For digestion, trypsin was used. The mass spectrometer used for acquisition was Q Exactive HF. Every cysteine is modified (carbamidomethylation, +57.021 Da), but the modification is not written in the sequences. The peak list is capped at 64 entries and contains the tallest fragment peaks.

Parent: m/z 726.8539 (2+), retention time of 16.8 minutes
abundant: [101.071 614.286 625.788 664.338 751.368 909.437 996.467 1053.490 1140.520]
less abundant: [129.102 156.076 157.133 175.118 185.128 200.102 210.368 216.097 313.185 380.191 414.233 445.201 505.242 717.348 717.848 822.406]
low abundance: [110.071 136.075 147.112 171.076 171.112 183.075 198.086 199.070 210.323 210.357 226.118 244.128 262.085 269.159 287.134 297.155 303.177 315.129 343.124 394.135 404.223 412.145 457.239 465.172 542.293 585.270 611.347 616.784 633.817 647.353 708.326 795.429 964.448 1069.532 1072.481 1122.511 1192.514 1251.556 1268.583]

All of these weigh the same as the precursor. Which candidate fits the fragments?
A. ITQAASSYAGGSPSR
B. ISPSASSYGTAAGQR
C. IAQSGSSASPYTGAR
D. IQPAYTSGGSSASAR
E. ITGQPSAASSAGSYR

C

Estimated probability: 99%
Marked peaks: 101.071 = immonium Q, 136.075 = immonium Y, 157.133 = a2, 175.118 = y1, 185.128 = b2, 198.086 = internal-QS-18, 200.102 = internal-AQ, 216.097 = internal-QS, 287.134 = internal-AQS, 303.177 = y3, 313.185 = b3, 404.223 = y4, 457.239 = b5, 625.788 = y13-18^2, 664.338 = y6, 717.848 = precursor-18^2, 751.368 = y7, 822.406 = y8, 909.437 = y9, 996.467 = y10, 1053.490 = y11, 1122.511 = y12-18, 1140.520 = y12, 1251.556 = y13-17, 1268.583 = y13